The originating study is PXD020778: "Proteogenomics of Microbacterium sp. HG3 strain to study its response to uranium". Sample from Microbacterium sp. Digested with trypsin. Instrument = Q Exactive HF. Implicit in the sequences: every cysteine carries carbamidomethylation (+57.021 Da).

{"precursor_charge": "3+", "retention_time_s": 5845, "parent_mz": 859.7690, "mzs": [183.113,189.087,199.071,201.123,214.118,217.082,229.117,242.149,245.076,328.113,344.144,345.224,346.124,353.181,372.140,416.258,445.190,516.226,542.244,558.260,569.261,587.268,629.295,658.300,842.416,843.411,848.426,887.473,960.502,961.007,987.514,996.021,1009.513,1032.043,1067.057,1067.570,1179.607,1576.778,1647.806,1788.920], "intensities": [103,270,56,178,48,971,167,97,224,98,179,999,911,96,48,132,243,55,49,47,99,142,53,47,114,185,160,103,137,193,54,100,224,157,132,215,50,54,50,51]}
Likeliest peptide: TDEVAAAFVDNDLIVRPFSGDGIR
Conf.: high
Modifications: none; Molecular formula: C113H177N31O38; Monoisotopic mass: 2576.2871 Da; Mass error: -0.7 ppm; Intensity explained: 76%; Cleavages seen: 8 of 23; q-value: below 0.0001; Observed mass: 2576.285 Da; Order taken from the database: T1-D2, F8-R16, P17-D21, G22-R24
Assignments:
345.224 → y(3)
848.426 → y(8)
960.502 → y(17)++
996.021 → y(18)++
1067.057 → y(20)++
217.082 → b(2)
346.124 → b(3)
445.190 → b(4)
516.226 → b(5)
587.268 → b(6)
658.300 → b(7)
199.071 → b(2)-H2O
328.113 → b(3)-H2O
569.261 → b(6)-H2O
189.087 → a(2)
201.123 → internal-EV-CO
214.118 → internal-AAA
229.117 → internal-EV
242.149 → internal-VAA
245.076 → internal-DE
344.144 → internal-DEV
961.007 → y(17)++ isotope